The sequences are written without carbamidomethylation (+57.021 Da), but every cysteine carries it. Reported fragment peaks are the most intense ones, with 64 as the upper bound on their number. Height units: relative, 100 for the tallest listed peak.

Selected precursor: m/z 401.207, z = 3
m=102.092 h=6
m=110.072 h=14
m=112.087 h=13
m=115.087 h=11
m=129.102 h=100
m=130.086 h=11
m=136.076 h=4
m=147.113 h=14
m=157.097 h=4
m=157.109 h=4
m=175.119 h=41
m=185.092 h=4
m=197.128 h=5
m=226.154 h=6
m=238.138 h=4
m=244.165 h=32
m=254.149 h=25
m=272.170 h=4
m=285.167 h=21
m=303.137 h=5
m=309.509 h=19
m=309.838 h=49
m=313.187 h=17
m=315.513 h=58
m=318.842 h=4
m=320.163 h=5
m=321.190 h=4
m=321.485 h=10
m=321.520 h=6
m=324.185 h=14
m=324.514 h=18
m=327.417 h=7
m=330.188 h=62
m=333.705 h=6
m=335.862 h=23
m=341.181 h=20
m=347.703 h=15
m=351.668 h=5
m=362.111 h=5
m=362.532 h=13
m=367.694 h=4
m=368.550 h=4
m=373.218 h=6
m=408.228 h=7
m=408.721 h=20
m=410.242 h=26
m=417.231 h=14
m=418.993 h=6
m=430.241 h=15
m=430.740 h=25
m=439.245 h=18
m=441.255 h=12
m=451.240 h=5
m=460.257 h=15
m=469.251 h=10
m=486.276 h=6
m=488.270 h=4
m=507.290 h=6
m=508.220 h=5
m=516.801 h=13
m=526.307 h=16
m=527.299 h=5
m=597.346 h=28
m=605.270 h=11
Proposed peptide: AGRPSKPPS(ph)PK
Assignment confidence: 99%
Modified residues: phosphorylation on S9
Molecular formula: C49H85N16O17P
Bonds covered: 6 of 10
Source protein: TBC1 domain family member 14 (TBC1D14, Q9P2M4)
Location: 287-297
Measured neutral mass: 1200.599 Da
Order not fixed by the main ion series: A1-R3, P4-S5, P8-S9
Marked peaks: [(112.087, "Imm-R-NH3"), (129.102, "y1-H2O"), (130.086, "y1-NH3"), (147.113, "y1"), (157.097, "y3-H3PO4++"), (226.154, "y2-H2O"), (244.165, "y2"), (254.149, "y5-H3PO4++"), (285.167, "b3"), (303.137, "y5++"), (313.187, "y3-H3PO4"), (347.703, "b7++"), (362.111, "int PPS(ph)"), (368.550, "parent-H3PO4+++"), (410.242, "y4-H3PO4"), (430.740, "b9-H3PO4++"), (441.255, "a5"), (451.240, "b5-H2O"), (469.251, "b5"), (507.290, "y5-H3PO4"), (508.220, "y4"), (516.801, "y10-H3PO4++"), (597.346, "b6"), (605.270, "y5")]

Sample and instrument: Sample organism: Homo sapiens. The digestion used trypsin. For these measurements the instrument was Q Exactive Plus and fragmentation was done by HCD.